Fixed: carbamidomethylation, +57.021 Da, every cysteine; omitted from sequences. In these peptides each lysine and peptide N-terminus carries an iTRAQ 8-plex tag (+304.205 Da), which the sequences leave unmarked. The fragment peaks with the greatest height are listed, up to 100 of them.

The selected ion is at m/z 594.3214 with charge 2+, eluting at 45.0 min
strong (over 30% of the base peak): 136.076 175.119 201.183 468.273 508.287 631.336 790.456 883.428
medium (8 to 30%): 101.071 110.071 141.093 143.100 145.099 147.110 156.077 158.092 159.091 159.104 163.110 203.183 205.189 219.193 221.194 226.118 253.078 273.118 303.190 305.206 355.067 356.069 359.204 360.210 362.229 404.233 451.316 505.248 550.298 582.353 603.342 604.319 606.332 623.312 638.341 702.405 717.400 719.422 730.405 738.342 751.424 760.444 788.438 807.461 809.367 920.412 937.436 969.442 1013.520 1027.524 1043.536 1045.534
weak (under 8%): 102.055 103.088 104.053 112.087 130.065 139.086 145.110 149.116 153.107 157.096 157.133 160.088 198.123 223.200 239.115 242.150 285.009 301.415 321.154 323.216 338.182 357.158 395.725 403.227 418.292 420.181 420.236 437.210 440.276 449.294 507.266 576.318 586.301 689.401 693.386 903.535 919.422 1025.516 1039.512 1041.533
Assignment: GFEIFDR
Confidence in the match: 0.80
Neutral mass: 1186.628 Da
Explained peaks: immonium E 102.06, immonium R-NH3 112.09, y1-NH3 158.09, y1 175.12, y2-NH3 273.12, b1 362.23, y3-NH3 420.18, y3 437.21, y4 550.30, b3 638.34, b4 751.42, y6-NH3 809.37, b6 1013.52

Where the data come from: The sample comes from Penaeus vannamei. Sample details: material: hepatopancreas; treatment: white spot syndrome virus infection; time: 12 h post infection. Digestion: trypsin. The mass spectrometer was Q Exactive HF.